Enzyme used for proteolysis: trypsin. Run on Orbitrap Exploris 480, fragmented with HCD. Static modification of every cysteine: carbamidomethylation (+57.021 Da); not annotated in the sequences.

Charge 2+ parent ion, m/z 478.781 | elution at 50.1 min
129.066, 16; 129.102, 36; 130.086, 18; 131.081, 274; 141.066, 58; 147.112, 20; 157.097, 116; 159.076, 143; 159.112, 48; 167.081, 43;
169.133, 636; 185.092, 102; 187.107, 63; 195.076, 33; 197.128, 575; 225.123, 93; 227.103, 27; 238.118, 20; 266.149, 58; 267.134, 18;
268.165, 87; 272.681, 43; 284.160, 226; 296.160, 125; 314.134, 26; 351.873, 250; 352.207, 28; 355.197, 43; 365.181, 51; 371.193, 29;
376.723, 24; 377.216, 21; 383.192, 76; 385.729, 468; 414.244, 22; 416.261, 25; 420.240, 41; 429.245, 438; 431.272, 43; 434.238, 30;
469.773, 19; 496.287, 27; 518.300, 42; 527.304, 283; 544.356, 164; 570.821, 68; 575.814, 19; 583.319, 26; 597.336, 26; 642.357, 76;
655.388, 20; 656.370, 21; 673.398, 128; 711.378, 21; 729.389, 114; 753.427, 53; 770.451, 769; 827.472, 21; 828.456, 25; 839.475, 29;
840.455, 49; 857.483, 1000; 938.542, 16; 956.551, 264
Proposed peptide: VSPELRQK
Reliability: almost certain, 99%
Alternative assignments: none close
Monoisotopic mass: 955.5451 Da | Bonds covered: 6 of 7 | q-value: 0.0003
Assignments:
129.066, 16 ?; 129.102, 36 y1-H2O; 130.086, 18 y1-NH3; 131.081, 274 ?; 141.066, 58 ?; 147.112, 20 y1; 157.097, 116 internal SP-CO; 159.076, 143 ?; 159.112, 48 a2; 167.081, 43 internal SP-H2O;
169.133, 636 ?; 185.092, 102 internal SP; 187.107, 63 b2; 195.076, 33 ?; 197.128, 575 ?; 225.123, 93 ?; 227.103, 27 internal PE; 238.118, 20 ?; 266.149, 58 b3-H2O; 267.134, 18 ?;
268.165, 87 ?; 272.681, 43 y4++; 284.160, 226 b3; 296.160, 125 ?; 314.134, 26 internal SPE; 351.873, 250 ?; 352.207, 28 ?; 355.197, 43 ?; 365.181, 51 ?; 371.193, 29 ?;
376.723, 24 y6-H2O++; 377.216, 21 y6-NH3++; 383.192, 76 ?; 385.729, 468 y6++; 414.244, 22 y3-NH3; 416.261, 25 ?; 420.240, 41 y7-H2O++; 429.245, 438 y7++; 431.272, 43 y3; 434.238, 30 ?;
469.773, 19 prec-H2O++; 496.287, 27 internal PELR; 518.300, 42 ?; 527.304, 283 ?; 544.356, 164 y4; 570.821, 68 ?; 575.814, 19 ?; 583.319, 26 ?; 597.336, 26 ?; 642.357, 76 ?;
655.388, 20 y5-H2O; 656.370, 21 y5-NH3; 673.398, 128 y5; 711.378, 21 ?; 729.389, 114 ?; 753.427, 53 y6-NH3; 770.451, 769 y6; 827.472, 21 ?; 828.456, 25 ?; 839.475, 29 y7-H2O;
840.455, 49 y7-NH3; 857.483, 1000 y7; 938.542, 16 ?; 956.551, 264 prec